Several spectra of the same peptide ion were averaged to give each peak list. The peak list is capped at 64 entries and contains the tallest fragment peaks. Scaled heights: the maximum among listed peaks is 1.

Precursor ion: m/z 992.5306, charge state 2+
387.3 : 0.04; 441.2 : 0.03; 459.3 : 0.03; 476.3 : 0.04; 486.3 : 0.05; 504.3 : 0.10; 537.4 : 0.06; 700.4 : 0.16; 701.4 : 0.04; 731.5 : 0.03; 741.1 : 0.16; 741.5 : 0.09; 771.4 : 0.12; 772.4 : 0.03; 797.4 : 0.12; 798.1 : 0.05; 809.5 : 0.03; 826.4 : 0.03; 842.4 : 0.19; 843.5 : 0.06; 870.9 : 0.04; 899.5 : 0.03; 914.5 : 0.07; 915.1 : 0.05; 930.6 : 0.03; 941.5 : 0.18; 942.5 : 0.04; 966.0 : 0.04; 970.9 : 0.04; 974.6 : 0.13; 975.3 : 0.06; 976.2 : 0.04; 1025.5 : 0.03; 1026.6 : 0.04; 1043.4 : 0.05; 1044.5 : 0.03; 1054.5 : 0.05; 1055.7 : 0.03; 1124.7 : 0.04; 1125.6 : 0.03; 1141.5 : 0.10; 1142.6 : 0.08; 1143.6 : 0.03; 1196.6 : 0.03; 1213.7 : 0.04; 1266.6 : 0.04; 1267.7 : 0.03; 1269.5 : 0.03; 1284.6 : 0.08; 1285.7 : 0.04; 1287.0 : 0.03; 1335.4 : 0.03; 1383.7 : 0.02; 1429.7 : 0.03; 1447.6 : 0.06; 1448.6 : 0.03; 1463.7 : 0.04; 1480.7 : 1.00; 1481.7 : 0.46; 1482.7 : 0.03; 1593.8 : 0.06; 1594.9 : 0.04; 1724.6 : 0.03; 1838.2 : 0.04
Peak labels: {"y4": 537.4, "y5 +Y": 700.4, "y6 +A": 771.4, "y7 +A": 842.4, "y8 +V": 941.5, "y9 +I": 1054.5, "y10 +S": 1141.5, "y11 +Q": 1269.5, "y12 +N": 1383.7, "y13 +P": 1480.7, "y13++": 741.1, "y14 +L": 1593.8, "y14++": 797.4, "y15++ +F": 870.9, "y16++ +S": 914.5, "b5": 504.3, "b9": 930.6, "b10 +I": 1043.4, "b12 +VA": 1213.7, "b13 +A": 1284.6, "b14 +Y": 1447.6, "y13-NH3": 1463.7, "b5-H2O": 486.3, "b8-NH3": 826.4, "b10-H2O": 1025.5, "b10-NH3": 1026.6, "b12-NH3": 1196.6, "b13-H2O": 1266.6, "b14-H2O": 1429.7, "a5": 476.3, "y5 isotope": 701.4, "y6 isotope": 772.4, "y8 isotope": 942.5, "b10 isotope": 1044.5, "y9 isotope": 1055.7, "b13 isotope": 1285.7, "b14 isotope": 1448.6, "y13 isotope": 1481.7, "y14 isotope": 1594.9}
Plausible peptides: {"GVSFLPNQSIVAAYNYIK": 0.99}
Elemental formula: C93H142N22O26; Calculated monoisotopic mass: 1983.0466 Da; Matched intensity: 77%; Backbone bonds with an ion: 13 of 17; From protein: Membrane glycoprotein spo14 (spo14, Q10659); Protein positions: 209-226

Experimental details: Source species: Schizosaccharomyces pombe. Dissociation method: CID. Fragments were measured at unit resolution, so match them within 0.5 m/z.